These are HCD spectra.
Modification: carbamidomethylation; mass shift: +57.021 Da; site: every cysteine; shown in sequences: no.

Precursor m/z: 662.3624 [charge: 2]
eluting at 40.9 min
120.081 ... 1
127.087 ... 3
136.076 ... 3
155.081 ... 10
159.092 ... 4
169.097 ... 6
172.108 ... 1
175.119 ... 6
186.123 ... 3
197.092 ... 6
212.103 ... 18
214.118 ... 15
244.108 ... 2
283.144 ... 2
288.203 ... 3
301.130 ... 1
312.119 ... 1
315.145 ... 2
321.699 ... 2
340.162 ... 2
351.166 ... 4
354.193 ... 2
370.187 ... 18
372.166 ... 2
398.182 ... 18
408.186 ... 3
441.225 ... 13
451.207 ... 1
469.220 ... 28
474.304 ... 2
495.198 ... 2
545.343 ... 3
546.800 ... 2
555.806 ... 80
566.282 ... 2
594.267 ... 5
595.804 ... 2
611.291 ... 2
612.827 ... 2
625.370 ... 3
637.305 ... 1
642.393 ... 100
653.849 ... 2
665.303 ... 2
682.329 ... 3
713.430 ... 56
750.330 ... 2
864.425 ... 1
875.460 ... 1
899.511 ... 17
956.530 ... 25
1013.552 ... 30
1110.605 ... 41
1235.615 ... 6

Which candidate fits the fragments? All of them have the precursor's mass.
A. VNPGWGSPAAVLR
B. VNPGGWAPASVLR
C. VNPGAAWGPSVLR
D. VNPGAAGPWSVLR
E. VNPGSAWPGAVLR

B, that is, VNPGGWAPASVLR.

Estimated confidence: confident, 99%
Fragment assignments:
127.09 internal PG-CO
155.08 internal PG
159.09 Imm-W
169.10 internal AP
175.12 y1
186.12 a2
197.09 b2-NH3
212.10 internal NP
214.12 b2
244.11 internal GW
288.20 y2
301.13 internal GGW
315.15 internal GWA
321.70 y6++
351.17 b4-NH3
372.17 internal GGWA
398.18 internal PGGW
408.19 b5-NH3
469.22 internal PGGWA
474.30 y4
545.34 y5
546.80 y11-H2O++
555.81 y11++
594.27 b6-NH3
611.29 b6
612.83 y12++
625.37 y6-NH3
642.39 y6
653.85 p-NH3++
665.30 b7-NH3
682.33 b7
713.43 y7
899.51 y8
956.53 y9
1013.55 y10
1110.61 y11